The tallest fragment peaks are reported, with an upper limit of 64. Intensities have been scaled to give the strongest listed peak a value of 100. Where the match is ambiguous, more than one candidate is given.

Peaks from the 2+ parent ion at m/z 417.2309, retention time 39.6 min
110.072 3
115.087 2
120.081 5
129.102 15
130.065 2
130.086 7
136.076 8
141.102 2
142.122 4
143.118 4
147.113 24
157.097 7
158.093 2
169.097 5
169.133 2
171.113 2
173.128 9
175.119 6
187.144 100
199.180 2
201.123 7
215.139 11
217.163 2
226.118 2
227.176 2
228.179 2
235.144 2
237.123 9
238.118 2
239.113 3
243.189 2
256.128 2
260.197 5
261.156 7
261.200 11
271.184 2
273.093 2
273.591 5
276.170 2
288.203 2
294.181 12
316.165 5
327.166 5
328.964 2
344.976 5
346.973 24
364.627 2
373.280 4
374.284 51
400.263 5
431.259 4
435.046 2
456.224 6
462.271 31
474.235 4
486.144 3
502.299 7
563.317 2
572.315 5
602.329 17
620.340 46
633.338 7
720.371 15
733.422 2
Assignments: 129.10 -> y1-H2O, 130.09 -> y1-NH3, 147.11 -> y1, 173.13 -> a2, 201.12 -> b2, 261.16 -> y2, 431.26 -> y4, 502.30 -> y5, 633.34 -> y6, 720.37 -> y7
Proposed sequence: ISMAGLNK
Estimated probability: 0.99
Chemical formula: C35H64N10O11S | Theoretical neutral mass: 832.4477 Da | Precursor mass error: -0.5 ppm | Matched intensity: 18% | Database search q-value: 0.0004 | Protein's organism: Phaffia rhodozyma
Likely co-fragmented peptide: TIGTPAFK, charge 2, m/z 417.74; its peaks: 215.14 -> b2, 294.18 -> y2, 462.27 -> y4, 563.32 -> y5, 620.34 -> y6, 733.42 -> y7

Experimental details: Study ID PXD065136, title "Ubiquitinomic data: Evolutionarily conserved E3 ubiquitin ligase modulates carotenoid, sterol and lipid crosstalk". Origin (species): Phaffia rhodozyma. Protein digestion was performed with trypsin. Mass spectrometer: Q Exactive HF-X. Fragmentation method: HCD.